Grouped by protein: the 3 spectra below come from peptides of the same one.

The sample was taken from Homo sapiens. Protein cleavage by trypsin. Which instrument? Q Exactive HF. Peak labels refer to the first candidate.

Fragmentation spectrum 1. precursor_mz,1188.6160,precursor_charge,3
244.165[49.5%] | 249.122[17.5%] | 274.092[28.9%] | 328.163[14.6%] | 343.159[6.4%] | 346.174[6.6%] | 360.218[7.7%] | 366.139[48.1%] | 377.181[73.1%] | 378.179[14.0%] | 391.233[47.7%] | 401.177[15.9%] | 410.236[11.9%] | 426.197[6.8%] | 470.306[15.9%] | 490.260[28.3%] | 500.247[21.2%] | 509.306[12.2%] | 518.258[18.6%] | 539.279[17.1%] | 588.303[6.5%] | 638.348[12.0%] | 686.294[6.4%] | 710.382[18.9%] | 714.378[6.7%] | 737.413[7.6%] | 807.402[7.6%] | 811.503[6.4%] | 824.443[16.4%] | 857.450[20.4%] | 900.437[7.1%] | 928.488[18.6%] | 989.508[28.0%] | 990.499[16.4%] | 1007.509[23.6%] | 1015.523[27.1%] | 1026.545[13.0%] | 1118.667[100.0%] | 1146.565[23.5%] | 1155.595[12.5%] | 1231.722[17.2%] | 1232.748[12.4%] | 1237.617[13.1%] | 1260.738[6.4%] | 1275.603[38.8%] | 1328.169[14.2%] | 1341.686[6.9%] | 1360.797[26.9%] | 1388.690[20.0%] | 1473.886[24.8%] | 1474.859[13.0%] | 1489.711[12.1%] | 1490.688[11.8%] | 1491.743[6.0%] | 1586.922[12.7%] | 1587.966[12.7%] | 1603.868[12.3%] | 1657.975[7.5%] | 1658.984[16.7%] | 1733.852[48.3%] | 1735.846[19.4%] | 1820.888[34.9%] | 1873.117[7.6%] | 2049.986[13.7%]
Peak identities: 244.165 y2, 391.233 y3, 710.382 y6, 857.450 y7, 928.488 y8, 1015.523 y9, 1146.565 y10, 1275.603 y11, 1388.690 y12, 1733.852 y15, 1820.888 y16, 249.122 b2, 377.181 b3, 490.260 b4, 807.402 b7, 1007.509 b9, 989.508 b9-H2O, 990.499 b9-NH3, 328.163 int PFT-H2O, 343.159 int NVE, 346.174 int PFT, 410.236 int PVVN, 509.306 int PVVNV, 518.258 int PGYTV, 588.303 int PFTIE, 638.348 int PVVNVE
Possible identities: {"TFQIPGYTVPVVNVEVSPFTIEMSAFGYVFPK": 0.99}

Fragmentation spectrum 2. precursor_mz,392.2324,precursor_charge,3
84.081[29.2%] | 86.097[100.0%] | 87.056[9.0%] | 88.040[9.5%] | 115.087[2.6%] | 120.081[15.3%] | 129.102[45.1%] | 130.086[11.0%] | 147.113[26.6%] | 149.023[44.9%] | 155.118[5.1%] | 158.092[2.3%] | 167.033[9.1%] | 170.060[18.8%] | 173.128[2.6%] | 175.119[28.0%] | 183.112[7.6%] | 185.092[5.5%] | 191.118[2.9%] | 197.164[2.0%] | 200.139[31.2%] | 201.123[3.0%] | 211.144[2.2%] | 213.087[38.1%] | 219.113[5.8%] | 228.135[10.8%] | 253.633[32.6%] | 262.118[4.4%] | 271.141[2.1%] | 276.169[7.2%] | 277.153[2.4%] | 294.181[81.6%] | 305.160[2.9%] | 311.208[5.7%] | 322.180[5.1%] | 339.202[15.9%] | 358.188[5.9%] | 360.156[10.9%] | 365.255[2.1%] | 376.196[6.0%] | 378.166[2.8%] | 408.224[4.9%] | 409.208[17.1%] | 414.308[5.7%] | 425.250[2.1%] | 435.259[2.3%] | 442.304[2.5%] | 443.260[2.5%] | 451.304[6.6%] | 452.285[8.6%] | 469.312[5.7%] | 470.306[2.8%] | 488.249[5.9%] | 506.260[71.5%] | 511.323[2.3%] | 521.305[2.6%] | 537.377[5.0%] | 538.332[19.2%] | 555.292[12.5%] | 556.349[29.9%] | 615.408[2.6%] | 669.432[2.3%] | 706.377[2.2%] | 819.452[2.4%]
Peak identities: 147.113 y1, 294.181 y2, 409.208 y3, 506.260 y4, 253.633 y4++, 706.377 y6, 819.452 y7, 228.135 b2, 469.312 b4, 556.349 b5, 669.432 b6, 129.102 y1-H2O, 130.086 y1-NH3, 276.169 y2-H2O, 277.153 y2-NH3, 488.249 y4-H2O, 339.202 b3-NH3, 451.304 b4-H2O, 452.285 b4-NH3, 538.332 b5-H2O, 87.056 a1, 200.139 a2, 173.128 int LS-CO, 183.112 int LS-H2O, 185.092 int PD-CO, 201.123 int LS, 211.144 int LP, 213.087 int PD, 360.156 int PDF, 442.304 int LKLS, 84.081 immonium K-NH3, 86.097 immonium L/I, 88.040 immonium D, 120.081 immonium F
Possible identities: {"NLKLSLPDFK": 0.99}

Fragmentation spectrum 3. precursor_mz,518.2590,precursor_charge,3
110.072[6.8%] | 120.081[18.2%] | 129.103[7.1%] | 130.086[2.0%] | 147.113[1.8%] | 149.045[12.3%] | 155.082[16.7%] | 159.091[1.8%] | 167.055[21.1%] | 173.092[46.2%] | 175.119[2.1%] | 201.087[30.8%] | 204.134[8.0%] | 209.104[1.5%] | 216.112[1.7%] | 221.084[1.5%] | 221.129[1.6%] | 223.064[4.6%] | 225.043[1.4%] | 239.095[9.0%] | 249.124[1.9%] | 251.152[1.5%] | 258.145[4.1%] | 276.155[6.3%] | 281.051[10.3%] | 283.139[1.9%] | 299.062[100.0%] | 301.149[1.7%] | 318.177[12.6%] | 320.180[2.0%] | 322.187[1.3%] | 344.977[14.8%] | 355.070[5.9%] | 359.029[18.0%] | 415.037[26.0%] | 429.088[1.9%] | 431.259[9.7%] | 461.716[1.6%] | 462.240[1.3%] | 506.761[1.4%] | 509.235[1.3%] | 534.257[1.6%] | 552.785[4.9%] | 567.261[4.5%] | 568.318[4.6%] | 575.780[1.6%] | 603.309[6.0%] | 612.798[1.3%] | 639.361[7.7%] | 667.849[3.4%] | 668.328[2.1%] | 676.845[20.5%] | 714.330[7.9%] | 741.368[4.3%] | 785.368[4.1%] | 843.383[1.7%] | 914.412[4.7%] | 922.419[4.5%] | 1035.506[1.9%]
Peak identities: 147.113 y1, 204.134 y2, 318.177 y3, 431.259 y4, 568.318 y5, 639.361 y6, 320.180 y6++, 552.785 y10++, 603.309 y11++, 676.845 y12++, 741.368 y13++, 201.087 b2, 914.412 b8, 129.103 y1-H2O, 130.086 y1-NH3, 301.149 y3-NH3, 276.155 y5-NH3++, 667.849 y12-H2O++, 668.328 y12-NH3++, 173.092 a2, 209.104 int AH, 221.129 int FT-CO, 249.124 int FT, 251.152 int HL, 322.187 int AHL, 110.072 immonium H, 120.081 immonium F
Possible identities: {"AEFTGRHDAHLNGK": 0.99}

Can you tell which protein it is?
Apolipoprotein B-100 (APOB, P04114).